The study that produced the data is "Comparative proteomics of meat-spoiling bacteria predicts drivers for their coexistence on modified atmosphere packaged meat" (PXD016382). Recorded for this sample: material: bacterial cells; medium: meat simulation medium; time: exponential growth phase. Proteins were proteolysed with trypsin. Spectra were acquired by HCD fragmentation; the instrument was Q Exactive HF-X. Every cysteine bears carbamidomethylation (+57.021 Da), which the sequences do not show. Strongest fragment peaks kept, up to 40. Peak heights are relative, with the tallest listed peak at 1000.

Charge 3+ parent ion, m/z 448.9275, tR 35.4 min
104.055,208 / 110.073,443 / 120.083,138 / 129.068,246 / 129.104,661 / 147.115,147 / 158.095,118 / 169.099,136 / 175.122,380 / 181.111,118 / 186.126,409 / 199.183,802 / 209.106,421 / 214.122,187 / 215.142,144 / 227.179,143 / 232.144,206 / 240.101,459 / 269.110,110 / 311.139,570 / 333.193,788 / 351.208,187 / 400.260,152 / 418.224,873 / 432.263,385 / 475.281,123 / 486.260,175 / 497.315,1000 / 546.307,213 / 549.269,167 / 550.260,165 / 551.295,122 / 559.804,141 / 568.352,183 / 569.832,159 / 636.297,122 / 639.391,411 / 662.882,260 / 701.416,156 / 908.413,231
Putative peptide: IIKDLDTNVTGR (99%)
Molecular formula: C57H101N17O20; Mass error: +14.7 ppm; Backbone bonds with an ion: 6 of 11; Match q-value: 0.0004; From protein: Hypoxanthine phosphoribosyltransferase (hpt, A0A2R8A3C1); Observed mass: 1343.761 Da; Order not shown by the fragments: K3-T7
Annotated peaks:
104.055,208 [unassigned] / 110.073,443 [unassigned] / 120.083,138 [unassigned] / 129.068,246 [unassigned] / 129.104,661 [unassigned] / 147.115,147 [unassigned] / 158.095,118 [y1-NH3] / 169.099,136 [unassigned] / 175.122,380 [y1] / 181.111,118 [unassigned] / 186.126,409 [unassigned] / 199.183,802 [a2] / 209.106,421 [unassigned] / 214.122,187 [unassigned] / 215.142,144 [unassigned] / 227.179,143 [b2] / 232.144,206 [y2] / 240.101,459 [unassigned] / 269.110,110 [unassigned] / 311.139,570 [unassigned] / 333.193,788 [y3] / 351.208,187 [unassigned] / 400.260,152 [unassigned] / 418.224,873 [unassigned] / 432.263,385 [y4] / 475.281,123 [unassigned] / 486.260,175 [unassigned] / 497.315,1000 [unassigned] / 546.307,213 [y5] / 549.269,167 [unassigned] / 550.260,165 [unassigned] / 551.295,122 [unassigned] / 559.804,141 [y10²⁺] / 568.352,183 [unassigned] / 569.832,159 [unassigned] / 636.297,122 [unassigned] / 639.391,411 [unassigned] / 662.882,260 [unassigned] / 701.416,156 [unassigned] / 908.413,231 [unassigned]
Further peaks fit a co-eluting peptide: LIAHSANSMGWR, charge 3, m/z 448.24; its peaks: y3 418.224, y4 549.269, y5 636.297, y8 908.413